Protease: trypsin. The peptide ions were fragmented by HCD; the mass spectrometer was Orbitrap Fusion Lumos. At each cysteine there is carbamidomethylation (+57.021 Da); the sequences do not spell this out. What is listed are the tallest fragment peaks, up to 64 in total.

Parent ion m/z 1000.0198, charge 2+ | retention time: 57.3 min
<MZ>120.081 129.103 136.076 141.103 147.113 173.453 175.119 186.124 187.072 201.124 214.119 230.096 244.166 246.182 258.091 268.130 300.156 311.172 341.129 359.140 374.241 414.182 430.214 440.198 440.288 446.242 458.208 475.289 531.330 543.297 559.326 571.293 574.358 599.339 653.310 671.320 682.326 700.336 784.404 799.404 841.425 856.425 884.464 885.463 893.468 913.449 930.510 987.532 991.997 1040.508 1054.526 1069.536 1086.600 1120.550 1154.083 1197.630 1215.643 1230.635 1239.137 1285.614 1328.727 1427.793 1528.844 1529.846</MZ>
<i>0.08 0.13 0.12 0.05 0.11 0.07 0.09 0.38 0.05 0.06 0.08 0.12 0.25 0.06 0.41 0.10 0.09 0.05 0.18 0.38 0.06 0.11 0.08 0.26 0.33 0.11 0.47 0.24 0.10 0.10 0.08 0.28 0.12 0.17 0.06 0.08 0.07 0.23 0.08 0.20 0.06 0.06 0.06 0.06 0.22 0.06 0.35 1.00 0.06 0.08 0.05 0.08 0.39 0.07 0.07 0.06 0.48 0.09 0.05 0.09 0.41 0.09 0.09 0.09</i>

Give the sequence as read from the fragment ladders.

Converting the precursor at m/z 1000.0198 (2+) to neutral mass gives 1998.025 Da.

y ladder, starting at 19.018 for water plus a proton, read from the C-terminus:
y1 147.113: +128.095 = K
y2 246.182: +99.069 = V
y3 374.241: +128.059 = Q
y4 475.289: +101.048 = T
y5 574.358: +99.069 = V
y 930.510: +356.152 = an unassigned stretch
y 987.532: +57.022 = G
y 1086.600: +99.068 = V
y 1215.643: +129.043 = E
y 1328.727: +113.084 = L/I
y 1427.793: +99.066 = V
y 1528.844: +101.051 = T
From the final y ion to the whole peptide (MH+): 470.19 = an unassigned stretch

We read the b series from the N-terminus, starting from a proton (1.007):
b2 214.119: +213.112 = possibly G + R, or N + V (order not shown)
b3 311.172: +97.053 = P
b 671.320: +360.148 = an unassigned stretch
b 784.404: +113.084 = L/I
b 913.449: +129.045 = E
b 1069.536: +156.087 = possibly R, or G + V (order not shown)

From b 311.172, y 1528.844 and the neutral mass: 160.02 = C(+57.02)

What the steps support is [gap 213.112]PCTVLEVG[gap 356.152]VTQVK; they leave the rest open. Read L as L or I.

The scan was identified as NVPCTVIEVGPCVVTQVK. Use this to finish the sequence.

The gap of 213.112 is NV, calculated 213.111.
The gap of 356.152 is PC[+57.0215]V, calculated 356.152.
Total: 1998.028 Da calculated, 1998.025 Da from the precursor.

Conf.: 99%
Interpreted peaks:
m/z 147.11: y1
m/z 246.18: y2
m/z 374.24: y3
m/z 475.29: y4
m/z 574.36: y5
m/z 930.51: y8
m/z 987.53: y9
m/z 1086.60: y10
m/z 1215.64: y11
m/z 1328.73: y12
m/z 1427.79: y13
m/z 1528.84: y14
m/z 893.47: y16(2+)
m/z 214.12: b2
m/z 311.17: b3
m/z 671.32: b6
m/z 784.40: b7
m/z 913.45: b8
m/z 1069.54: b10
m/z 129.10: y1-H2O
m/z 1197.63: y11-H2O
m/z 884.46: y16-H2O(2+)
m/z 653.31: b6-H2O
m/z 186.12: a2
m/z 201.12: int(TV)
m/z 230.10: int(PC-CO)
m/z 258.09: int(PC)
m/z 341.13: int(PCT-H2O)
m/z 359.14: int(PCT)
m/z 414.18: int(VGPC)
m/z 458.21: int(VPCT)
m/z 571.29: int(PCTVI)
m/z 700.34: int(PCTVIE)
m/z 1529.85: y14 M+1